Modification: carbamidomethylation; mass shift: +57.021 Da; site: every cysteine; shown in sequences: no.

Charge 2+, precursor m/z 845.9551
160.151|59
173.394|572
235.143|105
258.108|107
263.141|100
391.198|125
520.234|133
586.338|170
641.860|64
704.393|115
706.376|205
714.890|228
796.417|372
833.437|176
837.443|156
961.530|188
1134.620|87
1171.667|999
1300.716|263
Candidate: VYQEPIKESLVTER (prob. 99%)
Molecular formula: C75H123N19O25
Monoisotopic mass: 1689.8938 Da
Precursor mass error: +1.1 ppm
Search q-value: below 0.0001
Protein: Putative oxidoreductase (FEAC_05060, A0A0D8FWX2)
Measured neutral mass: 1689.896 Da
Specificity: one end was not made by the enzyme
Residues the ladder does not order: P5-I6, S9-R14
Interpreted peaks: a2 235.143, int QE 258.108, b2 263.141, b3 391.198, b4 520.234, y10^2+ 586.338, y11-H2O^2+ 641.860, y6 704.393, y12-NH3^2+ 706.376, y12^2+ 714.890, y13^2+ 796.417, y7 833.437, prec-NH3^2+ 837.443, y8 961.530, y10 1171.667, y11 1300.716

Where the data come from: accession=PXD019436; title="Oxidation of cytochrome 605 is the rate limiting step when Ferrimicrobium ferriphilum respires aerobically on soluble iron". The biological source of the sample is Ferrimicrobium acidiphilum DSM 19497. Experimental condition: run type: fraction series; strain: DSM 19497; material: cells; fraction: basic reverse phase fraction 06. The peptides result from digestion with trypsin. Instrument used: Orbitrap Fusion. Fragmentation used: HCD.